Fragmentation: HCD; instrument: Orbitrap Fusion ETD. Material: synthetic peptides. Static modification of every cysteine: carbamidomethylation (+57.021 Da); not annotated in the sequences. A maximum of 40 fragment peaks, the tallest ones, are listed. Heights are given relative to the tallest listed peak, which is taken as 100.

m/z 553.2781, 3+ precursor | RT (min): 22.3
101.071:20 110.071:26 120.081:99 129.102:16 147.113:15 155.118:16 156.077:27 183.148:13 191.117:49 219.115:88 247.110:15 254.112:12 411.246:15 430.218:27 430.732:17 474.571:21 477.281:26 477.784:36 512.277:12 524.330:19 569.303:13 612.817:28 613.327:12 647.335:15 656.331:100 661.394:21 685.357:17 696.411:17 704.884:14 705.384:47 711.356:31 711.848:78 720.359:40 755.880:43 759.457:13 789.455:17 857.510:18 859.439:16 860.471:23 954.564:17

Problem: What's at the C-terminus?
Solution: The residue is histidine (H).

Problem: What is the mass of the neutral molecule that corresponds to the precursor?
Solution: Mass (neutral) 1656.812 Da, computed as (m/z − 1.00728) × 3.

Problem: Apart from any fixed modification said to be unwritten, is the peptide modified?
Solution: No modifications to list.

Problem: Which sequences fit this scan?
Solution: FAQSSNYAQHLRVH
Chance of being right: 99%

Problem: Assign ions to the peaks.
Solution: y11(2+) = 656.331 | immonium F = 120.081 | b2 = 219.115 | y12-NH3(2+) = 711.848 | a2 = 191.117 | y13(2+) = 755.880 | y12(2+) = 720.359 | y12-H2O(2+) = 711.356 | y10(2+) = 612.817 | y1 = 156.077 | immonium H = 110.071 | y7 = 860.471 | y5 = 661.394 | immonium Q = 101.071 | y4 = 524.330 | y6 = 789.455 | y3 = 411.246 | y11-H2O(2+) = 647.335 | y9(2+) = 569.303 | y8(2+) = 512.277 | y10(2+) iso1 = 613.327

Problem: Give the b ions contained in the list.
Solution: b2.

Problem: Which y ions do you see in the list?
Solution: y1, y3, y4, y5, y6, y7, y8, y9, y10, y11, y12 and y13.